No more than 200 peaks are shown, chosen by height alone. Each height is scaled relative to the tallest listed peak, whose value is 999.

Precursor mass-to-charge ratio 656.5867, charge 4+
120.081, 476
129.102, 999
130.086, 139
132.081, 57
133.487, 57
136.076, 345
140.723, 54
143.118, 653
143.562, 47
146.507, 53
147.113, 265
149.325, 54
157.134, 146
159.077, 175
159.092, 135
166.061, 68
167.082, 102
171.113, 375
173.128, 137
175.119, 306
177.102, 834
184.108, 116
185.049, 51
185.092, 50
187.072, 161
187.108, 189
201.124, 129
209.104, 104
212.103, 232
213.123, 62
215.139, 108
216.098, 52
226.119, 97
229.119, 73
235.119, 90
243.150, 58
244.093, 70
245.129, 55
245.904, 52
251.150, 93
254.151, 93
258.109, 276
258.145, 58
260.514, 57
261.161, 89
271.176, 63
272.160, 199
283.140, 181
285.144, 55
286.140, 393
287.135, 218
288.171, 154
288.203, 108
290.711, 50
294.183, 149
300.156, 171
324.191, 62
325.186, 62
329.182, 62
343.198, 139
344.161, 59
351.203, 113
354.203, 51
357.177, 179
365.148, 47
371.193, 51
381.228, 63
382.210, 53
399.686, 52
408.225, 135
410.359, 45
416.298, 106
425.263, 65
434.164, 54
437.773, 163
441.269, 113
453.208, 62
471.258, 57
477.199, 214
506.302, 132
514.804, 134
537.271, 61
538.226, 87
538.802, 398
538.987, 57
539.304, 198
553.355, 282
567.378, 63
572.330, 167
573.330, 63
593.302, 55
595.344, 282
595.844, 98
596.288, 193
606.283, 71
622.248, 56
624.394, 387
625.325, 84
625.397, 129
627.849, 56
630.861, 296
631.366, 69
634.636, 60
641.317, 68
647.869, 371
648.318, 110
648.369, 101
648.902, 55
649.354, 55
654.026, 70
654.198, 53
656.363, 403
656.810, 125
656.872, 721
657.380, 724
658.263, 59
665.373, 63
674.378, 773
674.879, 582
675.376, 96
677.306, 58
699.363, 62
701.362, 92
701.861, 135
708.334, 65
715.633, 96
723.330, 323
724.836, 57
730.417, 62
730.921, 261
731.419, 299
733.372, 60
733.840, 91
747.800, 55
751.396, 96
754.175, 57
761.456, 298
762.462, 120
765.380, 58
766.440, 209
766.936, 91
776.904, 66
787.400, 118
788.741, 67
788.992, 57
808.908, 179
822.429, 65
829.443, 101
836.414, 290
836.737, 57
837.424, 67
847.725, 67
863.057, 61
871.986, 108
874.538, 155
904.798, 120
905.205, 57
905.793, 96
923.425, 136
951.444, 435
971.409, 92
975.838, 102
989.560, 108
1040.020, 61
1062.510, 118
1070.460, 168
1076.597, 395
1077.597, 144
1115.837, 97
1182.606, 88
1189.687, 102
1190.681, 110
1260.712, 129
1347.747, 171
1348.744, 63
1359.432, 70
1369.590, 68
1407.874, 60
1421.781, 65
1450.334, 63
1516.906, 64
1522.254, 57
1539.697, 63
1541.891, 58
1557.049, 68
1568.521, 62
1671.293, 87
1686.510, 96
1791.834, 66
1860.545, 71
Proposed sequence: (ac)-AVAHVDDMPNALSALSDLHAHKLR [90%]
Modified residues: acetylation on the N-terminus | Molecular formula: C113H183N35O35S | Calculated monoisotopic mass: 2622.3337 Da | Bond coverage: 16 of 23 | Protein: Hemoglobin subunit alpha (HBA1, P69905) | Protein's organism: Homo sapiens | Order taken from the database: A1-V2, A3-M8, P9-N10
Marked peaks:
175.119  y1
213.123  b2
254.151  int ALS-H2O
271.176  y2-NH3
272.160  int ALS
283.140  int PNA
288.203  y2
343.198  int ALSA
381.228  y6++
416.298  y3
437.773  y7++
453.208  int SDLH
538.226  b10-NH3++
538.802  y9++
539.304  y9++ isotope
553.355  y4
595.344  y10++
595.844  y10++ isotope
624.394  y5
625.397  y5 isotope
630.861  y11++
631.366  y11++ isotope
665.373  y12-H2O++
674.378  y12++
674.879  y12++ isotope
675.376  y12++ 2nd isotope
730.921  y13++
731.419  y13++ isotope
761.456  y6
762.462  y6 isotope
765.380  b15-H2O++
766.440  y14++
766.936  y14++ isotope
871.986  y16++
874.538  y7
989.560  y8
1076.597  y9
1077.597  y9 isotope
1189.687  y10
1190.681  y10 isotope
1260.712  y11
1347.747  y12
1348.744  y12 isotope

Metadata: Species: Homo sapiens. Fragmentation mode: HCD.